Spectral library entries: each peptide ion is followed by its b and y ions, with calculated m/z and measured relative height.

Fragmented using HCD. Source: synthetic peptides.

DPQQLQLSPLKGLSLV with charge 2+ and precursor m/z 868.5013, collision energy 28
118.086 30 y1
213.087 80 b2
231.170 330 y2
318.202 220 y3
341.146 210 b3
431.286 20 y4
469.204 929 b4
488.308 70 y5
582.288 999 b5
616.403 320 y6
624.851 20 b11²⁺
653.362 380 b12²⁺
709.904 240 b13²⁺
710.347 609 b6
729.487 20 y7
753.420 599 b14²⁺
762.461 100 y14²⁺
809.962 440 b15²⁺
810.988 130 y15²⁺
823.431 869 b7
826.540 929 y8
910.463 709 b8
913.572 969 y9
1007.516 20 b9
1026.656 460 y10
1120.600 170 b10
1154.714 470 y11
1248.695 30 b11
1267.798 310 y12
1305.716 60 b12
1395.857 70 y13
1418.800 130 b13
1505.832 20 b14

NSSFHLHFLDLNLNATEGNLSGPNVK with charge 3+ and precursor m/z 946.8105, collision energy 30
147.113 60 y1
202.082 130 b2
457.277 260 y4
485.730 130 b8²⁺
514.298 430 y5
542.272 30 b9²⁺
573.242 160 b5
599.786 909 b10²⁺
601.330 519 y6
656.328 330 b11²⁺
686.326 280 b6
713.349 999 b12²⁺
769.891 340 b13²⁺
823.385 210 b7
826.913 210 b14²⁺
828.457 110 y8
862.431 260 b15²⁺
885.479 589 y9
970.453 210 b8
1014.521 460 y10
1083.537 210 b9
1115.569 599 y11
1186.606 330 y12
1198.564 250 b10
1300.649 370 y13
1311.648 160 b11
1413.733 90 y14
1425.691 120 b12

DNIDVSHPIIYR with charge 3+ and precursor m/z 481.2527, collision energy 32
175.119 50 y1
230.077 270 b2
331.205 70 y5²⁺
338.182 30 y2
399.735 140 y6²⁺
443.251 80 y7²⁺
451.266 70 y3
492.785 100 y8²⁺
550.298 250 y9²⁺
564.350 60 y4
606.840 70 y10²⁺
661.403 999 y5
798.462 80 y6
885.494 100 y7

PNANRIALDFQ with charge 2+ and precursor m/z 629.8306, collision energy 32
147.076 699 y1
212.103 150 b2
277.146 20 b5²⁺
283.140 40 b3
294.145 340 y2
333.688 30 b6²⁺
369.206 140 b7²⁺
397.183 10 b4
409.172 30 y3
425.748 40 b8²⁺
483.262 450 b9²⁺
522.256 20 y4
553.284 120 b5
556.796 40 b10²⁺
666.368 70 b6
737.405 180 b7
850.489 210 b8
862.478 20 y7
965.516 999 b9
976.521 60 y8
1047.558 150 y9
1112.585 180 b10
1161.601 150 y10

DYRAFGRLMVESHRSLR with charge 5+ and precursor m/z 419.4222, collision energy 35
175.119 669 y1
218.103 40 b3²⁺
223.470 60 y5³⁺
252.481 40 y6³⁺
266.172 60 y4²⁺
288.203 120 y2
327.175 50 b8³⁺
334.701 270 y5²⁺
375.235 160 y3
378.217 999 y6²⁺
435.199 150 b3
442.738 569 y7²⁺
480.933 659 y12³⁺
490.259 230 b8²⁺
492.273 310 y8²⁺
506.236 40 b4
529.956 250 y13³⁺
553.635 170 y14³⁺
555.779 260 b9²⁺
557.793 100 y9²⁺
605.313 110 b10²⁺
614.335 110 y10²⁺
669.835 20 b11²⁺

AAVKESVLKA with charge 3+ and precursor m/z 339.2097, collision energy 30
143.081 460 b2
218.150 999 y2
331.234 609 y3
387.740 599 y7²⁺
437.274 150 y8²⁺
472.792 100 y9²⁺
517.334 220 y5
586.320 160 b6
646.377 500 y6
774.472 529 y7

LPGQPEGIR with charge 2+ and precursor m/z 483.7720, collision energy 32
175.119 110 y1
211.144 50 b2
268.166 30 b3
286.164 40 y5²⁺
345.224 110 y3
396.224 50 b4
427.230 629 y8²⁺
474.267 40 y4
571.320 999 y5
699.378 90 y6
756.400 599 y7
853.453 220 y8

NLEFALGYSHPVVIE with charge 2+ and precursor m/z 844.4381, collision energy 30
148.060 180 y1
228.134 999 b2
261.145 310 y2
357.177 729 b3
360.213 50 y3
504.245 150 b4
556.334 330 y5
575.282 240 b5
688.366 70 b6
693.393 70 y6
714.370 30 b13²⁺
780.425 130 y7
943.488 120 y8
1000.510 410 y9
1113.594 260 y10
1184.631 270 y11
1328.663 60 b12
1331.699 220 y12
1427.732 80 b13
1460.742 120 y13

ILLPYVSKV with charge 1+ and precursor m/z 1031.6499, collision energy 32
227.175 300 b2
246.181 80 y2
333.213 220 y3
340.259 100 b3
432.282 180 y4
437.312 40 b4
595.345 60 y5
600.376 90 b5
692.398 999 y6
699.444 130 b6
786.476 20 b7
805.482 190 y7
914.571 20 b8
918.566 20 y8